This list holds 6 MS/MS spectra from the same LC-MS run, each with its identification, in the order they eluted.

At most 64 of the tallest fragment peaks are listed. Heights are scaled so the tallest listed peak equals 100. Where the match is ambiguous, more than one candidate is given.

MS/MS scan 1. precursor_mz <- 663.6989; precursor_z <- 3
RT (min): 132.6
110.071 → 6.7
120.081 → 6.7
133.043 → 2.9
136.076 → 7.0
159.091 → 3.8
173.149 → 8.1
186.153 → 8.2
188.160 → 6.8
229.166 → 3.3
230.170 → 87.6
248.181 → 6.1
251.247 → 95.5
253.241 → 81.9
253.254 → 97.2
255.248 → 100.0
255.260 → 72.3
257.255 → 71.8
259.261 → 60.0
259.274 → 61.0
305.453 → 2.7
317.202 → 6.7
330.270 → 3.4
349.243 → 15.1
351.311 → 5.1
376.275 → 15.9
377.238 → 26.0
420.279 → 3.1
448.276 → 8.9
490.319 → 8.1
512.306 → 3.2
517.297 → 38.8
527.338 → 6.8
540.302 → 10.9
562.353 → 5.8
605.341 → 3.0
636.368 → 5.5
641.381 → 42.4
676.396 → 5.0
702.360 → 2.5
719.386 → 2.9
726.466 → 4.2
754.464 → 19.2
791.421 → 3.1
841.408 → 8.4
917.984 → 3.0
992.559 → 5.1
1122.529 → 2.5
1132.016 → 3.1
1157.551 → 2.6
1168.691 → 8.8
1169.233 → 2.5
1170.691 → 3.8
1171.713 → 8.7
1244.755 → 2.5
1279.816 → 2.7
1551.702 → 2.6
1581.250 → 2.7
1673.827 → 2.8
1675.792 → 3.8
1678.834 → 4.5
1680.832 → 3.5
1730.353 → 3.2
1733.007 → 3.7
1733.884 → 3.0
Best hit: [+229.1629]-SPLNLIVSGC[+57.0215]NDNK[+229.1629]
Confidence: 90%
Calculated monoisotopic mass: 1988.0767 Da | Share of listed intensity explained: 18% | Source protein: polyribonucleotide nucleotidyltransferase (MGAL_10B011265, A0A8B6GQH5)
Matched peaks: [(230.170, "whole tag"), (641.381, "b4"), (754.464, "b5"), (376.275, "y1"), (490.319, "y2"), (527.338, "b3"), (317.202, "b1"), (726.466, "a5"), (605.341, "y3"), (133.043, "C(cam) immonium"), (719.386, "y4"), (702.360, "y4-NH3"), (1122.529, "y8")]

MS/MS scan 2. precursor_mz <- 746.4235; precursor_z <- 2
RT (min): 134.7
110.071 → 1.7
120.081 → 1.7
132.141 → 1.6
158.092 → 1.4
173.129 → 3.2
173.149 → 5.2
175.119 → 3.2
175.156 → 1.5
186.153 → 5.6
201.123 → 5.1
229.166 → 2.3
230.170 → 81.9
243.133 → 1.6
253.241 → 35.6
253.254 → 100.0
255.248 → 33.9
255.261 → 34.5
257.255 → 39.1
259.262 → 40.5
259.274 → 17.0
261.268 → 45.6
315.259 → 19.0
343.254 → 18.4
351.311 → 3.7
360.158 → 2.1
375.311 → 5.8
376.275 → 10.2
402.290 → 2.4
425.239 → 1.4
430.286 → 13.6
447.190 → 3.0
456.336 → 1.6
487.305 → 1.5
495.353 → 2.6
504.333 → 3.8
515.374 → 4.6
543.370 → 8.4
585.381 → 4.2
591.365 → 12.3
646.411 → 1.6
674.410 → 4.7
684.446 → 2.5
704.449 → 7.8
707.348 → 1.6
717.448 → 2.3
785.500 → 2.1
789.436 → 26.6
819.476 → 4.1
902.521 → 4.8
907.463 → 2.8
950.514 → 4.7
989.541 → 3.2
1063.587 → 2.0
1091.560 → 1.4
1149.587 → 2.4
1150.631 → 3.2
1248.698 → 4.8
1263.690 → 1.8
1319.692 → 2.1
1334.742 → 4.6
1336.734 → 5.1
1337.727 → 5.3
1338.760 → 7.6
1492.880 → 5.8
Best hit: [+229.1629]-LLEVTVTMSGGR
Confidence: 90%
Calculated monoisotopic mass: 1490.8330 Da | Share of listed intensity explained: 20% | Source protein: Long-chain-fatty-acid--CoA ligase (MGAL_10B018154, A0A8B6BMF4)
Matched peaks: [(230.170, "whole tag"), (315.259, "a1"), (343.254, "b1"), (585.381, "b3"), (175.119, "y1"), (907.463, "y9"), (684.446, "b4"), (1149.587, "y11"), (785.500, "b5"), (456.336, "b2"), (707.348, "y7"), (158.092, "y1-NH3")]
Apparently also in the isolation window: [+229.1629]-ISLMDISQK[+229.1629] (2+, m/z 746.94): y1 376.275, b2 430.286, y2 504.333, b3 543.370, y3 591.365, b4 674.410, y4 704.449, b5 789.436, y5 819.476, b6 902.521, y6 950.514, y8 1150.631

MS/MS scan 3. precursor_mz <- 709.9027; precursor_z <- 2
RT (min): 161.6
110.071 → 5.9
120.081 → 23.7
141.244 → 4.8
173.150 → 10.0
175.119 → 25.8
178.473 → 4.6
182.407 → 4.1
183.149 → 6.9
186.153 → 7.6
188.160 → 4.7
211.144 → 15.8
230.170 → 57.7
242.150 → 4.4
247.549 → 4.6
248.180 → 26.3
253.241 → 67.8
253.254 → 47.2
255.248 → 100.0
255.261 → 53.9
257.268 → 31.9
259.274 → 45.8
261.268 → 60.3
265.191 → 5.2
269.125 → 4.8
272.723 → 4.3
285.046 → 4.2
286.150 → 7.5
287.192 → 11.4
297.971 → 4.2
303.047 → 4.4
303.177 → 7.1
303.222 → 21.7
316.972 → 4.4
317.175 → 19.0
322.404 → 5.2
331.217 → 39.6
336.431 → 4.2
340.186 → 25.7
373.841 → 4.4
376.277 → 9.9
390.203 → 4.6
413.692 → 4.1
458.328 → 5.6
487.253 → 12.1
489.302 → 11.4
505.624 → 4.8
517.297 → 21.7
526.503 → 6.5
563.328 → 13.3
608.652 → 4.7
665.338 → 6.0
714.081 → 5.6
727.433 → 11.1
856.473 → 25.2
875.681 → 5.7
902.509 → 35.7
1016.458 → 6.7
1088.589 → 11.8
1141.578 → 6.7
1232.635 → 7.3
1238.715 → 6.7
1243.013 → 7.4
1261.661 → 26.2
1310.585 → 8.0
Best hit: [+229.1629]-TWPLEFLQR
Confidence: 99%
Calculated monoisotopic mass: 1417.7921 Da | Share of listed intensity explained: 34% | Source protein: Valacyclovir hydrolase (MGAL_10B057129, A0A8B6FH65)
Matched peaks: [(230.170, "whole tag"), (331.217, "b1"), (902.509, "y7"), (175.119, "y1"), (340.186, "internal-PLE"), (856.473, "b5"), (120.081, "F immonium"), (303.222, "a1"), (517.297, "b2"), (563.328, "y4"), (487.253, "internal-PLEF"), (1088.589, "y8"), (489.302, "a2"), (727.433, "b4"), (286.150, "y2-NH3"), (303.177, "y2"), (390.203, "internal-LEF")]

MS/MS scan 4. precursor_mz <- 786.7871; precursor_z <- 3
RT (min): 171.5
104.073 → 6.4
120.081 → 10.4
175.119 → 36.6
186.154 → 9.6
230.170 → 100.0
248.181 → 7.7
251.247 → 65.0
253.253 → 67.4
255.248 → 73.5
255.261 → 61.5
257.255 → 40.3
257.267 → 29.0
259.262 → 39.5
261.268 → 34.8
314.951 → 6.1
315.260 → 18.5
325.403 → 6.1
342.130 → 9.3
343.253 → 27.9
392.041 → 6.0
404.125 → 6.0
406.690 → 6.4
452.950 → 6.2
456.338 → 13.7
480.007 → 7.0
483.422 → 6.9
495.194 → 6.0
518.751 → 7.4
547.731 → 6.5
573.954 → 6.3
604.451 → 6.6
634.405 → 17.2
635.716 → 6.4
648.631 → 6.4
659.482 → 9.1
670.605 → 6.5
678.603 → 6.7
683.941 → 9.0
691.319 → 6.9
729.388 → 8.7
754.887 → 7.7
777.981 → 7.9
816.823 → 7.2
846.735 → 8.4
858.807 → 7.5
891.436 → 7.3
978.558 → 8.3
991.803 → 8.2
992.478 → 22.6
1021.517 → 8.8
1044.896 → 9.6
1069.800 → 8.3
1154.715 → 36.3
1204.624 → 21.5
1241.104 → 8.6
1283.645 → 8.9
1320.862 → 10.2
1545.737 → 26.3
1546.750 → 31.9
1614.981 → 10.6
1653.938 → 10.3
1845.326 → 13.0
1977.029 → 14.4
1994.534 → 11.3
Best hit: [+229.1629]-LIK[+229.1629]PEDIVTSILC[+57.0215]QDR
Confidence: 99%
Calculated monoisotopic mass: 2357.3394 Da | Share of listed intensity explained: 35% | Source protein: Sec1 family domain-containing protein 2 (MGAL_10B002089, A0A8B6DEG8)
Matched peaks: [(230.170, "whole tag"), (175.119, "y1"), (1154.715, "b6"), (1546.750, "y13 13C"), (343.253, "b1"), (1545.737, "y13"), (992.478, "y8"), (1204.624, "y10"), (315.260, "a1"), (634.405, "b7++"), (456.338, "b2"), (342.130, "internal-PED"), (683.941, "b8++"), (777.981, "b10++"), (891.436, "y7"), (691.319, "y5"), (404.125, "internal-C[+57.0215]QD")]

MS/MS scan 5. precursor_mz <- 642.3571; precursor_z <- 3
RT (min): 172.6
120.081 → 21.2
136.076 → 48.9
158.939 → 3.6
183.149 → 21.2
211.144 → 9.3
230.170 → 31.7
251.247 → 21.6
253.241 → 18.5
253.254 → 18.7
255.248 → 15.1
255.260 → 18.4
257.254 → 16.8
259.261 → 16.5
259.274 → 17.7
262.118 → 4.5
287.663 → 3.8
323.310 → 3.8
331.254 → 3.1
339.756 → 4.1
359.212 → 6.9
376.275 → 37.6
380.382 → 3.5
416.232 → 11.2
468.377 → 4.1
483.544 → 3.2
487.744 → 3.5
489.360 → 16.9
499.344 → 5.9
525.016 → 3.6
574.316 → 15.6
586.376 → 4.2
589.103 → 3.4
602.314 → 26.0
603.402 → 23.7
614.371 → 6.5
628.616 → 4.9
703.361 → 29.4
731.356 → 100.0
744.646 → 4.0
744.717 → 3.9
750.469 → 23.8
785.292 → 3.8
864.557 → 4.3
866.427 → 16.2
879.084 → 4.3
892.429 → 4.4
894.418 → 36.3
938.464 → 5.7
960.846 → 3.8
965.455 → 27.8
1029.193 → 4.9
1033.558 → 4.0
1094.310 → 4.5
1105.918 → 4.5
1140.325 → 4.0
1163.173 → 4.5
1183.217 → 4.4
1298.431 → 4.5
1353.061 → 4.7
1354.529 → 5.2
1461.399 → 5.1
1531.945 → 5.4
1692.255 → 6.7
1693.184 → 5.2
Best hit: [+229.1629]-EGWEYAPLFNLK[+229.1629]
Confidence: 99%
Calculated monoisotopic mass: 1924.0500 Da | Share of listed intensity explained: 63%
Matched peaks: [(731.356, "b4"), (136.076, "Y immonium"), (376.275, "y1"), (894.418, "b5"), (230.170, "whole tag"), (703.361, "a4"), (965.455, "b6"), (602.314, "b3"), (750.469, "y4"), (603.402, "y3"), (120.081, "F immonium"), (183.149, "internal-PL-CO"), (489.360, "y2"), (866.427, "a5"), (574.316, "a3"), (416.232, "b2"), (211.144, "internal-PL"), (359.212, "b1"), (262.118, "internal-FN"), (586.376, "y3-NH3")]

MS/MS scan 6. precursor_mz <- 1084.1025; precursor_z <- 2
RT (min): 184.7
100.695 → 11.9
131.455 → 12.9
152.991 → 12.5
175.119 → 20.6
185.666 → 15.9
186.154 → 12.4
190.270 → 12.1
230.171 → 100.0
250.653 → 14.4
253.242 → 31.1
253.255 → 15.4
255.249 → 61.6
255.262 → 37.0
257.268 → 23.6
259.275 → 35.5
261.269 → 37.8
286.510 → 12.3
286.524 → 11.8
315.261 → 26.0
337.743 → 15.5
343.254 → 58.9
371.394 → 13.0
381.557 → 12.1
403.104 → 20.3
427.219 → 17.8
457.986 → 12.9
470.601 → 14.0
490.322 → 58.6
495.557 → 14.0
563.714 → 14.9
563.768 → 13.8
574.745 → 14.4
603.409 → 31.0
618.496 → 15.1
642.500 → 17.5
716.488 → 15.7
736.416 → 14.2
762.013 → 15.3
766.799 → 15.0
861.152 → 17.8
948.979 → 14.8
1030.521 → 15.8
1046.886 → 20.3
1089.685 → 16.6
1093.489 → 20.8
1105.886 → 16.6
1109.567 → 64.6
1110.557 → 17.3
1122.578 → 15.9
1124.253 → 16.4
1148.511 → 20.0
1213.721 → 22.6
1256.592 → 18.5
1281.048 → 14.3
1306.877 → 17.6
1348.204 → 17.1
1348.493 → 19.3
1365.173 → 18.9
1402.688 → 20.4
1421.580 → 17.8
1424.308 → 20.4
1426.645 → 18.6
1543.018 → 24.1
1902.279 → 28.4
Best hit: [+229.1629]-LFLLQVDGLSQGYELSR
Confidence: 90%
Calculated monoisotopic mass: 2166.1888 Da | Share of listed intensity explained: 26% | Source protein: Phospholipase B-like (MGAL_10B035338, A0A8B6CT34)
Matched peaks: [(230.171, "whole tag"), (1109.567, "y10"), (343.254, "b1"), (490.322, "b2"), (603.409, "b3"), (315.261, "a1"), (175.119, "y1"), (716.488, "b4")]

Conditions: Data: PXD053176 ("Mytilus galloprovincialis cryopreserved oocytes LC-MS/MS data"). In terms of species, the sample is from Mytilus galloprovincialis. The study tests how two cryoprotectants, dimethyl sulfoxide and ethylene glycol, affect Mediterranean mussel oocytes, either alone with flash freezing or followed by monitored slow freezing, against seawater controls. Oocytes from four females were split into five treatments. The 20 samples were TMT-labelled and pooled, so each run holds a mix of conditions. The sample: material: oocytes; multiplexed conditions: seawater control, DMSO 1.5 M, ethylene glycol 1.5 M, each cryoprotectant with flash freezing or monitored slow freezing; fraction: 7. Digestion: trypsin. Analysis was carried out on LTQ Orbitrap Elite.